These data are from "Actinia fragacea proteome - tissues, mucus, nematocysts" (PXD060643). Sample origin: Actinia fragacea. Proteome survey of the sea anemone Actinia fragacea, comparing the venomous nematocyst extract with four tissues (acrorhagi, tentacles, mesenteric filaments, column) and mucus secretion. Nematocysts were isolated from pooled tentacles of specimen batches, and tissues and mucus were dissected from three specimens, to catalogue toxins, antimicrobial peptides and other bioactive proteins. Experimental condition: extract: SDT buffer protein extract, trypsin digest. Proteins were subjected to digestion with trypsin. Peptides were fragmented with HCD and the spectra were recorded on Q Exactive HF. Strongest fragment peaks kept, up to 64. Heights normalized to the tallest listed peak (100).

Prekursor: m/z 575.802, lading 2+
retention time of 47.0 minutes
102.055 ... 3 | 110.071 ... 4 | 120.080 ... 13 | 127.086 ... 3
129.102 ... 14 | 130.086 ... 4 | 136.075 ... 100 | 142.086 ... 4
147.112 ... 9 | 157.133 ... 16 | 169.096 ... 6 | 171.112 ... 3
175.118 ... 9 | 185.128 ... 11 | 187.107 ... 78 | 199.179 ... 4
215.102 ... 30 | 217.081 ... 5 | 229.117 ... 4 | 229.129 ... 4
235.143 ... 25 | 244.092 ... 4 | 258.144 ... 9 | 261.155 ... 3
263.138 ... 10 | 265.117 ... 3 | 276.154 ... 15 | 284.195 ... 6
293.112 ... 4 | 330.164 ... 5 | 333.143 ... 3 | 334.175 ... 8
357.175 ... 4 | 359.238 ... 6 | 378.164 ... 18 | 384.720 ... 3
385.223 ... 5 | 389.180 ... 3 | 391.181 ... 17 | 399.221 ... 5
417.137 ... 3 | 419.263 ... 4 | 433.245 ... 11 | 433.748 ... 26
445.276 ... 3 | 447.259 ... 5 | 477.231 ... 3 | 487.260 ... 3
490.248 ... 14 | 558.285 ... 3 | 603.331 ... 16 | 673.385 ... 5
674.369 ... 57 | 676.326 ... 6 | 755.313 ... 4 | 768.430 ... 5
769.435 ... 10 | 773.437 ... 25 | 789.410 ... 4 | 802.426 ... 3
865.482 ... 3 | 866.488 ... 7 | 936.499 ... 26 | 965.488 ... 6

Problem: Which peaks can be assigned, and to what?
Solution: y1 +K = 147.112, y2 +E = 276.154, y3 +D = 391.181, y4 +V = 490.248, y5 +L = 603.331, y6 +A = 674.369, y7 +V = 773.437, y8 +Y = 936.499, b2 +DV = 215.102, b3 +Y = 378.164, b4 +V = 477.231, y1-H2O = 129.102, y1-NH3 = 130.086, y2-H2O = 258.144, a2 = 187.107, int(AL-CO) = 157.133, int(VA) = 171.112, int(AL) = 185.128, int(VY-CO) = 235.143, int(VY) = 263.138, int(VAL) = 284.195, int(YVA) = 334.175, int(ALVD) = 399.221, int(VYVA) = 433.245, int(YVAL) = 447.259, imm E = 102.055, imm Y = 136.075

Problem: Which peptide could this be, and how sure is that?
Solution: DVYVALVDEK
Confidence: 99%
Other possibilities: none in contention

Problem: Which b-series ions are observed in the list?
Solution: b2, b3 and b4.